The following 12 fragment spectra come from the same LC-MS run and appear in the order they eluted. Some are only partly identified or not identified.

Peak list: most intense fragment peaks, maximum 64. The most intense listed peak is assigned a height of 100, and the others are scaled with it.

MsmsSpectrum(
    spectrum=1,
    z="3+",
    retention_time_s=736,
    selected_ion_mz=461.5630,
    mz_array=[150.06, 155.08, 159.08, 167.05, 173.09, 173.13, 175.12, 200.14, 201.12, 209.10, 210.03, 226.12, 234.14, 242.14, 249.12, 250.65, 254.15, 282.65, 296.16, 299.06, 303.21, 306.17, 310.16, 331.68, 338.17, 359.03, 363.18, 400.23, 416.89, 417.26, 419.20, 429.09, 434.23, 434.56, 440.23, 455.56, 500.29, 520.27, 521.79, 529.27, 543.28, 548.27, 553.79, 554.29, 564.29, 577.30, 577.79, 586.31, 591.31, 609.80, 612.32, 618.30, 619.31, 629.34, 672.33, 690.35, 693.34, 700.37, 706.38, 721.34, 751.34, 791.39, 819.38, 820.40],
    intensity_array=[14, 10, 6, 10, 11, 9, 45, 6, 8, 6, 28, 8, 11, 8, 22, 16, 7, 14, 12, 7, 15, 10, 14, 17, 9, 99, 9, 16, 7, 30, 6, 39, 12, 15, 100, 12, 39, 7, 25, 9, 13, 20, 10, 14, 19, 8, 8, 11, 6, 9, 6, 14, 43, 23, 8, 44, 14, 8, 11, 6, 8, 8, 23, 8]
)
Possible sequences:
- FEKE(+14.02)AAEM(+15.99)NKR 0.55
- FEK(+14.02)EAAEM(+15.99)NKR 0.30
Same sequence; the site is what is uncertain.
Peak labels (best match): 440.23 [prec-64^3] | 175.12 [y1] | 690.35 [b6] | 619.31 [b5] | 500.29 [y4-64] | 417.26 [y3] | 521.79 [y9-64^2] | 819.38 [b7] | 629.34 [y5-64] | 249.12 [a2] | 548.27 [b4] | 564.29 [y4] | 250.65 [y4-64^2] | 400.23 [y3-17] | 303.21 [y2] | 310.16 [b5^2] | 618.30 [y10^2] | 282.65 [y4^2] | 693.34 [y5] | 455.56 [prec-18^3] | 586.31 [y10-64^2] | 553.79 [y9^2] | 338.17 [y5-18^2] | 609.80 [y10-17^2] | 791.39 [a7] | 700.37 [y6-64] | 672.33 [b6-18] | 591.31 [a5]

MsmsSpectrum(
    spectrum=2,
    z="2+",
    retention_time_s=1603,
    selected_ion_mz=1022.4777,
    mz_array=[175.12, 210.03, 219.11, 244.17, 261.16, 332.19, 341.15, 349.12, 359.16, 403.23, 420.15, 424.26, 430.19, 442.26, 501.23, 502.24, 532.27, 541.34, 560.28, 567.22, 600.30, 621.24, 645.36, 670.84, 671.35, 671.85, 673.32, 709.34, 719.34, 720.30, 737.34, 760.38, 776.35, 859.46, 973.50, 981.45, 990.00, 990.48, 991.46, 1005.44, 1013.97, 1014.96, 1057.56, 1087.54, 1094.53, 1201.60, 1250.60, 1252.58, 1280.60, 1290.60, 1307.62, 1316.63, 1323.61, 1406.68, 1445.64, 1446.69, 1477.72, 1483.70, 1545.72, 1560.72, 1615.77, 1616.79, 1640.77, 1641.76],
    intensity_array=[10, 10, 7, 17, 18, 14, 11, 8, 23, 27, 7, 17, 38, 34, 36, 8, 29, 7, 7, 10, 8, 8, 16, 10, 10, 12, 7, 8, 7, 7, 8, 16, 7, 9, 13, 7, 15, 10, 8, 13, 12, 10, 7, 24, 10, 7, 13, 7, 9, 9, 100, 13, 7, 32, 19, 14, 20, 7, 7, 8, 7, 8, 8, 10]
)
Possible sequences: no peptide assigned

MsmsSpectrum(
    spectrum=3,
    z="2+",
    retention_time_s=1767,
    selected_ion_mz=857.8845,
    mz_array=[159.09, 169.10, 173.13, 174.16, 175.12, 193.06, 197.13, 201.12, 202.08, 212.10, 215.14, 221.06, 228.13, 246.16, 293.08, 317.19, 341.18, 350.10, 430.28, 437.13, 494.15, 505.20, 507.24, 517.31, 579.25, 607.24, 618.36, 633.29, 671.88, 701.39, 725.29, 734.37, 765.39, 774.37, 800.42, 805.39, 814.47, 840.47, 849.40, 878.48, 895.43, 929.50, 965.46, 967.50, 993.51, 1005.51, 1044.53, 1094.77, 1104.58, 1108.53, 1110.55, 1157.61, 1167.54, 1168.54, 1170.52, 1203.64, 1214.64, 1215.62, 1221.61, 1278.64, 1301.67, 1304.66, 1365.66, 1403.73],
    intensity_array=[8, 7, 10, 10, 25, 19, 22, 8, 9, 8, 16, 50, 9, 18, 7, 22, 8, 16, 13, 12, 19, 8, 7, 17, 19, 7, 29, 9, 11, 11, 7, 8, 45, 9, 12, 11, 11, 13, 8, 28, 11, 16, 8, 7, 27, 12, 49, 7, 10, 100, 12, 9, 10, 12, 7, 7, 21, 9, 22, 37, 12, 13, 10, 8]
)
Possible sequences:
- GM(+31.99)ESGIDDIM(+15.99)TSLAAR 0.90
Modified residues: dioxidation on M2 and oxidation on M10 | Error: -0.3 ppm | Explained intensity: 65%
Peak labels: 1108.53 [y10] | 221.06 [b2] | 1044.53 [y10-64] | 765.39 [y7] | 1278.64 [y12] | 618.36 [y6] | 878.48 [y8] | 993.51 [y9] | 175.12 [y1] | 1221.61 [y11] | 317.19 [y3] | 1214.64 [y12-64] | 494.15 [b5] | 193.06 [a2] | 246.16 [y2] | 517.31 [y5] | 929.50 [y9-64] | 350.10 [b3] | 430.28 [y4] | 1301.67 [y13-64] | 437.13 [b4] | 814.47 [y8-64] | 701.39 [y7-64] | 173.13 [int(SL-28)] | 1365.66 [y13] | 1157.61 [y11-64] | 201.12 [int(SL)] | 607.24 [b6] | 293.08 [int(M(+31.99)E)]

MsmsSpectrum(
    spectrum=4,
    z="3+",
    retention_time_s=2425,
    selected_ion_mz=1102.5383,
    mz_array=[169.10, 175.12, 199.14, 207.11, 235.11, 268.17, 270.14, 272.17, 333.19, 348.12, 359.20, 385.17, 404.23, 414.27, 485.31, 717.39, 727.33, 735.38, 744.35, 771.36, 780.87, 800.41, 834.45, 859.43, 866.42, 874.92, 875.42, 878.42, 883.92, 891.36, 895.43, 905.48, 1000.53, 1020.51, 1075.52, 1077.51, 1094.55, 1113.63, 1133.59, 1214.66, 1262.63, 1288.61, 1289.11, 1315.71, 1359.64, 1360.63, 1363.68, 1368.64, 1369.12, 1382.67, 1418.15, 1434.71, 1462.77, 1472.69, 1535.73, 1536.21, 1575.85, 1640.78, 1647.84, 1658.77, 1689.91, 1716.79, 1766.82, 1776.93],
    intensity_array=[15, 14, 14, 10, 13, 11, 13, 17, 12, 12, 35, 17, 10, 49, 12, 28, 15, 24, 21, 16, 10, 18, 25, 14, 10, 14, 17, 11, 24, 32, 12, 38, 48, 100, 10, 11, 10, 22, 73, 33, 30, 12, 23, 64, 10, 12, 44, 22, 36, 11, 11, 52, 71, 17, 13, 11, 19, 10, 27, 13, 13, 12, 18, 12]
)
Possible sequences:
- SAEYMTHAPLGSLNSVGGVATEIN(+0.98)AVNYVSPR 0.90
Modified residues: deamidation on N24 | Error: -3.1 ppm | Explained intensity: 42%
Peak labels: 1020.51 [y9] | 1133.59 [y10] | 1434.71 [y13] | 1363.68 [y12] | 905.48 [y8] | 359.20 [y3] | 891.36 [b8] | 1262.63 [y11] | 1647.84 [y16] | 834.45 [y7] | 735.38 [y6] | 272.17 [y2] | 1472.69 [b14] | 771.36 [b15-18^2] | 169.10 [int(AP)] | 175.12 [y1] | 1658.77 [b16] | 268.17 [int(PLG)] | 1640.78 [b16-18] | 1094.55 [y22-17^2]

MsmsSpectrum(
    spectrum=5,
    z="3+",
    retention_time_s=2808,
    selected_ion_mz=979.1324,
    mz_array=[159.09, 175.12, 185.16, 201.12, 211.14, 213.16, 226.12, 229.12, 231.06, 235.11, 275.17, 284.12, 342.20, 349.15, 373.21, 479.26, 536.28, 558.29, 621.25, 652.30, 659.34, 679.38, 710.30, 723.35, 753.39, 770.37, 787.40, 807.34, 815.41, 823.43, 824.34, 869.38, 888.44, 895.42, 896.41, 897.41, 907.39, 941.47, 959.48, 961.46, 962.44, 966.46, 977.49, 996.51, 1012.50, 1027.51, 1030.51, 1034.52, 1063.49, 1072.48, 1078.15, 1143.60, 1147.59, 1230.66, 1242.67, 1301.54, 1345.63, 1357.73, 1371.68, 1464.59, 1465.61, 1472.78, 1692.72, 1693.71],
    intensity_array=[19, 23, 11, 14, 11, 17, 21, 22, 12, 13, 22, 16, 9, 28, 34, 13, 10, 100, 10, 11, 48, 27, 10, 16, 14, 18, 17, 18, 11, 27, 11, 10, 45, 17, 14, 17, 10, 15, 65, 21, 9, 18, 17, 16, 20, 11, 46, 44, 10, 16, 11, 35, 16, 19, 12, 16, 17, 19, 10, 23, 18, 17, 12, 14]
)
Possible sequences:
- AYNFGN(+0.98)GVTFGDGYVEVLAATQTPGEAGK isolated at M+1 0.90
Modified residues: deamidation on N6 | Explained intensity: 52%
Peak labels: 558.29 [y6] | 959.48 [y10] | 659.34 [y7] | 1030.51 [y11] | 888.44 [y9] | 1143.60 [y12] | 349.15 [b3] | 1464.59 [b14] | 275.17 [y3] | 229.12 [int(VE)] | 1012.50 [y11-18] | 770.37 [y8-17] | 807.34 [b8-17] | 787.40 [y8] | 213.16 [int(VL)] | 1301.54 [b13] | 1072.48 [b10] | 284.12 [int(PGE)] | 941.47 [y10-18] | 201.12 [int(VT)] | 235.11 [b2] | 1242.67 [y13] | 1692.72 [b16] | 185.16 [int(VL-28)] | 907.39 [b9-18] | 342.20 [int(EVL)]

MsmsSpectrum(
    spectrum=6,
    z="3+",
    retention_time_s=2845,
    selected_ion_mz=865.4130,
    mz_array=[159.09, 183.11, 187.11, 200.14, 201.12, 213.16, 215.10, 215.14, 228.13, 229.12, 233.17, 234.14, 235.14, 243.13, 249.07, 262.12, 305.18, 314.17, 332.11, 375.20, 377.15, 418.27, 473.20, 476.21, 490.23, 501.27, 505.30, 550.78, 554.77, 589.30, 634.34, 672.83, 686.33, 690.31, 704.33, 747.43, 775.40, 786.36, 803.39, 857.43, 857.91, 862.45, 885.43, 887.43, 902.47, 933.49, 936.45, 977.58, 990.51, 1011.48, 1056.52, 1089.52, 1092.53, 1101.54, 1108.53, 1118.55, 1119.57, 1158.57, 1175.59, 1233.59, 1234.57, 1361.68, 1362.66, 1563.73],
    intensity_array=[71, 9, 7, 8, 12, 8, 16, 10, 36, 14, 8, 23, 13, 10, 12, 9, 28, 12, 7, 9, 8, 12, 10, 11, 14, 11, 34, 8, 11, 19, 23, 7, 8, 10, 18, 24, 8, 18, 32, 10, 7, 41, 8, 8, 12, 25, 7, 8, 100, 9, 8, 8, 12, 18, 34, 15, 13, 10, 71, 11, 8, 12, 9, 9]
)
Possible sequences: unassigned

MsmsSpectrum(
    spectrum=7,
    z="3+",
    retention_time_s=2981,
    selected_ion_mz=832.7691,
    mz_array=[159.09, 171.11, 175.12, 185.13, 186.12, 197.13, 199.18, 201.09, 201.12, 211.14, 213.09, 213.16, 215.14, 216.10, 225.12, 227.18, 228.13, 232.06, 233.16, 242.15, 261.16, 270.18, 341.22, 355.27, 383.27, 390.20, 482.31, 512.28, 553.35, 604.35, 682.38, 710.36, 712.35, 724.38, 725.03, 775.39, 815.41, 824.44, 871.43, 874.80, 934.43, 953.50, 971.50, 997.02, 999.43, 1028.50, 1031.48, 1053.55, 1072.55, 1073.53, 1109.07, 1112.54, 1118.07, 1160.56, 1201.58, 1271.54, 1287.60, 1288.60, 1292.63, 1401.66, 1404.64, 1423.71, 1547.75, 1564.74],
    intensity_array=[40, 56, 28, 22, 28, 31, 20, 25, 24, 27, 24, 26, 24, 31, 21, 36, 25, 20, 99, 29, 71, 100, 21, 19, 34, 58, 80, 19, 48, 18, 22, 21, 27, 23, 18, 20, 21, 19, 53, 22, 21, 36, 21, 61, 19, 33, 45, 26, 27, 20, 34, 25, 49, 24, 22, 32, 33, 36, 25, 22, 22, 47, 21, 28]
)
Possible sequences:
- LFELSGLQALHDVENFEAPPLR isolated at M+1 0.90
Modified residues: none | Explained intensity: 34%
Peak labels: 233.16 [a2] | 482.31 [y4] | 261.16 [b2] | 997.02 [y18^2] | 390.20 [b3] | 1118.07 [y20^2] | 553.35 [y5] | 1423.71 [y12] | 953.50 [y17^2] | 1109.07 [y20-18^2] | 175.12 [y1] | 712.35 [y12^2] | 1072.55 [y9] | 1053.55 [y19^2] | 682.38 [y6]

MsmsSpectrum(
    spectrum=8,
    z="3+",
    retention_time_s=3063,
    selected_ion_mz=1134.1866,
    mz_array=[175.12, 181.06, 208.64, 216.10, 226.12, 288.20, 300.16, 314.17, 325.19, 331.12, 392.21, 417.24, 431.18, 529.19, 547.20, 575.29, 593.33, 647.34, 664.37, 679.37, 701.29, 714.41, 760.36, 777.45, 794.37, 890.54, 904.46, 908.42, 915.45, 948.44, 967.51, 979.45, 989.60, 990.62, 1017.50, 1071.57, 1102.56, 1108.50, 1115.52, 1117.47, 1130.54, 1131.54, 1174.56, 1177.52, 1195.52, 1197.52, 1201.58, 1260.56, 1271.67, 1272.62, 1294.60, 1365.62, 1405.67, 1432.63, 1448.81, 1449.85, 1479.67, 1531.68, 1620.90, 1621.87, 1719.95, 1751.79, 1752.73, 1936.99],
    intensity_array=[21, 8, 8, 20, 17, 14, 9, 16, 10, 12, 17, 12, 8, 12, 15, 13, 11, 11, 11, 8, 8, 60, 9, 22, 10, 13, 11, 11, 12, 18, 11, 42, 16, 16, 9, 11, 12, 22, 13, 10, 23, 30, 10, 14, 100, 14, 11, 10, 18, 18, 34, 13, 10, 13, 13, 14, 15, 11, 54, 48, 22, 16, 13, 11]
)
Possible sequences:
- IEAFNPFESALDALNQC(+57.02)NAVSEGQM(+15.99)TEELR isolated at M+1 0.85
- IEAFNPFESALDALN(+0.98)QC(+57.02)NAVSEGQM(+15.99)TEELR 0.10
A deamidated peptide is hard to tell from a heavier isotope of the unmodified one.
Modified residues: carbamidomethylation on C17 and oxidation on M25 | Explained intensity: 34%
Peak labels (best match): 1195.52 [y10] | 979.45 [y8] | 1294.60 [y11] | 1108.50 [y9] | 175.12 [y1] | 948.44 [b8] | 314.17 [b3] | 1479.67 [y13] | 288.20 [y2] | 1177.52 [y10-18] | 1365.62 [y12] | 575.29 [b5] | 915.45 [y8-64] | 417.24 [y3] | 647.34 [y5] | 1201.58 [b11-18] | 794.37 [y6] | 1405.67 [b13]

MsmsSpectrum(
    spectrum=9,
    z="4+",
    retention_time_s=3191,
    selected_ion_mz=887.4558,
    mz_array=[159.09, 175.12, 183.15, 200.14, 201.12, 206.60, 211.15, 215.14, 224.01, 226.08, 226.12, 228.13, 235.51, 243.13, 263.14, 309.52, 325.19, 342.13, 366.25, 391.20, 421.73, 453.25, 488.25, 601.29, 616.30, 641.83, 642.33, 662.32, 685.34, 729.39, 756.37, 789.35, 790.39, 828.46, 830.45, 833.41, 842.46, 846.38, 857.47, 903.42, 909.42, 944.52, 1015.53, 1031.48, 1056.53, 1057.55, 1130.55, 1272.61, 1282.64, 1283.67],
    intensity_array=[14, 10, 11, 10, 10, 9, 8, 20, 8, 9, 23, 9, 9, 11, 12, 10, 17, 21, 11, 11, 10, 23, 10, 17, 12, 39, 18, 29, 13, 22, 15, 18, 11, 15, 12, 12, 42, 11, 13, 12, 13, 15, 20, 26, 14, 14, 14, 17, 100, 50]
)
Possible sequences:
- ELVDDLAM(+15.99)QVAAYPQVQYLVPEDVPEEIINK isolated at M+2 0.85
Modified residues: oxidation on M8 | Explained intensity: 48%
Peak labels: 1282.64 [y11] | 842.46 [y7] | 641.83 [y11^2] | 1031.48 [b9] | 453.25 [int(PQVQ)] | 729.39 [int(PQVQYL)] | 342.13 [int(PED)] | 215.14 [a2] | 1272.61 [b12] | 325.19 [int(PQV)] | 756.37 [b7] | 1130.55 [b10] | 685.34 [b6] | 903.42 [b8] | 391.20 [int(VQY)] | 243.13 [b2] | 421.73 [y7^2] | 488.25 [int(YPQV)]

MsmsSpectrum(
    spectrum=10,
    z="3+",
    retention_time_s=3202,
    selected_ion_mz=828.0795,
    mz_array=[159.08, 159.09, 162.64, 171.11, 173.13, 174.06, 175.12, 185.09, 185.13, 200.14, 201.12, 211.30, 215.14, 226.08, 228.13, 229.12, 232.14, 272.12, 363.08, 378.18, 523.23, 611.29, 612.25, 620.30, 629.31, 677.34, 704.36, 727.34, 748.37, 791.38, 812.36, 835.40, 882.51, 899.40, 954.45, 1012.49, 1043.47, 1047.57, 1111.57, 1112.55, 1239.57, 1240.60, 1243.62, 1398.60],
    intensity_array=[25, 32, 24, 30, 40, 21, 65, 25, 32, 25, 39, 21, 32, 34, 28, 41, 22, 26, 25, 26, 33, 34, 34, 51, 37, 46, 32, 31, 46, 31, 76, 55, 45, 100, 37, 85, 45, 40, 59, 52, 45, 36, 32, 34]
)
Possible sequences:
- QEQAGTIDAELTIVISSISM(+15.99)AC(+57.02)K isolated at M+1 0.90
Modified residues: oxidation on M20 and carbamidomethylation on C22 | Explained intensity: 36%
Peak labels: 899.40 [y8] | 1012.49 [y9] | 812.36 [y7] | 1111.57 [y10] | 835.40 [y8-64] | 1112.55 [y21^2] | 748.37 [y7-64] | 1239.57 [b12-18] | 1043.47 [b10] | 612.25 [y5] | 378.18 [y3]

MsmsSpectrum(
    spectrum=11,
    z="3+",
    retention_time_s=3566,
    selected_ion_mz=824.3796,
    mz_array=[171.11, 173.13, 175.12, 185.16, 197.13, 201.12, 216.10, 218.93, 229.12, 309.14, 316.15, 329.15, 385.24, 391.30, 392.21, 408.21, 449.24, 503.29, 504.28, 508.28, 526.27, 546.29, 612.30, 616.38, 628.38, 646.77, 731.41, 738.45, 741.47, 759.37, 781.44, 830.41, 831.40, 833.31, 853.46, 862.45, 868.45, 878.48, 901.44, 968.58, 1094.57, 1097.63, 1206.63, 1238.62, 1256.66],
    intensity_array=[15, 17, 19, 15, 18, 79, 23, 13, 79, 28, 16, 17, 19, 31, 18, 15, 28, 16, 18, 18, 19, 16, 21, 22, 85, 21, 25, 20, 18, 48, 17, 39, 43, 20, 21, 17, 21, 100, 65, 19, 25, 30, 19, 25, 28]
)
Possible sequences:
- EDLESAFEDDLDNVFDITNLR isolated at M+1 0.90
Modified residues: none | Explained intensity: 22%
Peak labels: 878.48 [y7] | 831.40 [y14-17^2] | 731.41 [y6] | 616.38 [y5] | 175.12 [y1] | 1206.63 [y10] | 329.15 [int(DNV)] | 546.29 [y9^2] | 503.29 [y4]

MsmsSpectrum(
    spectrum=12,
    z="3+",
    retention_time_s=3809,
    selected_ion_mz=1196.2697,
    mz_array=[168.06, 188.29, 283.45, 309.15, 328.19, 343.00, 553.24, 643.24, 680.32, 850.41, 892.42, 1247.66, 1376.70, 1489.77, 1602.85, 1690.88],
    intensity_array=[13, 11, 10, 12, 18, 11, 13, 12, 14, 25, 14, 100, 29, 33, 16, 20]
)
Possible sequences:
- YGAAM(+15.99)AVGISC(+57.02)AGTGLSEAISLLEPLTSDVVDFVR isolated at M+1 0.60
Peak labels: 1247.66 [y11] | 1489.77 [y13] | 1376.70 [y12] | 850.41 [b9] | 1602.85 [y14] | 680.32 [b7]

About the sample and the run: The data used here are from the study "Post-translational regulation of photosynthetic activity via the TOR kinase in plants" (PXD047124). Sample origin: Nicotiana benthamiana. The protein sample was treated with trypsin for digestion. Instrument and fragmentation method: Q Exactive, HCD.